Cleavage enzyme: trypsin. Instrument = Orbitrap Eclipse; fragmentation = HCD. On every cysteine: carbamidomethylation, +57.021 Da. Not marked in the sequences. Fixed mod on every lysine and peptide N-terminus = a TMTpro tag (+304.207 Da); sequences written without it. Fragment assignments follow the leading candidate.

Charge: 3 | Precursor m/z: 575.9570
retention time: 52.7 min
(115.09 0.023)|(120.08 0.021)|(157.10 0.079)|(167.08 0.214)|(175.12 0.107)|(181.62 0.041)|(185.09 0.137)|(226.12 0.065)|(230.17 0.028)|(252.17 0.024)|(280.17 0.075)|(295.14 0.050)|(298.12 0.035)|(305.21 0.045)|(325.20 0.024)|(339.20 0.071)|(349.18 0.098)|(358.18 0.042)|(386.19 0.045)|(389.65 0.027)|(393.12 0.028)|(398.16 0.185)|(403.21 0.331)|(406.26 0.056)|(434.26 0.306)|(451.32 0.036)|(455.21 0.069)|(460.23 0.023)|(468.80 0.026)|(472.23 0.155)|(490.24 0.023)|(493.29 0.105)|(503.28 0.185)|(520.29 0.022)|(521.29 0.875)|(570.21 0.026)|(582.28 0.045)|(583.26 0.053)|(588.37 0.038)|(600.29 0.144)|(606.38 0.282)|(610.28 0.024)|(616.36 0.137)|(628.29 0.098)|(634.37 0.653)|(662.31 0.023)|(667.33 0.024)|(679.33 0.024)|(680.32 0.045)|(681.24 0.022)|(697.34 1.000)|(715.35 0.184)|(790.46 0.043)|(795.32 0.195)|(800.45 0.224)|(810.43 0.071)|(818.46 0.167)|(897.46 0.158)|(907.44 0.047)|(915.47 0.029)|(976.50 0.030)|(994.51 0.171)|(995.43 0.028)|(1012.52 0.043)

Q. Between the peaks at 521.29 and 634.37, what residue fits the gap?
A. The spacing of 113.08 matches leucine or isoleucine (L/I), whose residue mass is 113.08.

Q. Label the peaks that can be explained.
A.
| m/z | ion |
|---|---|
| 175.12 | y1 +R |
| 403.21 | y3 +PM |
| 570.21 | y4 +S[Phospho] |
| 795.32 | y6 +PQ |
| 398.16 | y6++ |
| 995.43 | y8 +SL |
| 434.26 | b1 +E |
| 521.29 | b2 +S |
| 634.37 | b3 +I |
| 818.46 | b5 +PS |
| 386.19 | y3-NH3 |
| 472.23 | y4-H3PO4 |
| 600.29 | y5-H3PO4 |
| 681.24 | y5-NH3 |
| 697.34 | y6-H3PO4 |
| 349.18 | y6-H3PO4++ |
| 389.65 | y6-NH3++ |
| 810.43 | y7-H3PO4 |
| 897.46 | y8-H3PO4 |
| 994.51 | y9-H3PO4 |
| 503.28 | b2-H2O |
| 616.36 | b3-H2O |
| 800.45 | b5-H2O |
| 406.26 | a1 |
| 493.29 | a2 |
| 606.38 | a3 |
| 790.46 | a5 |
| 157.10 | int PS-CO |
| 167.08 | int PS-H2O |
| 185.09 | int PS |
| 226.12 | int PQ |
| 339.20 | int LPQ |
| 393.12 | int PQS[Phospho] |
| 305.21 | tag ion |

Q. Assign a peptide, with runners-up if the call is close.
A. ESIPSLPQS[Phospho]PMR [near certain]

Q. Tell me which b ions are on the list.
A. b1, b2, b3 and b5.

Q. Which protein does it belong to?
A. Histone-lysine N-methyltransferase 2C (KMT2C, Q8NEZ4), residues 4259 to 4270.

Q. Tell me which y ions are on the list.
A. y1, y3, y4, y6 and y8.

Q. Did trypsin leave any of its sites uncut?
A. No missed sites.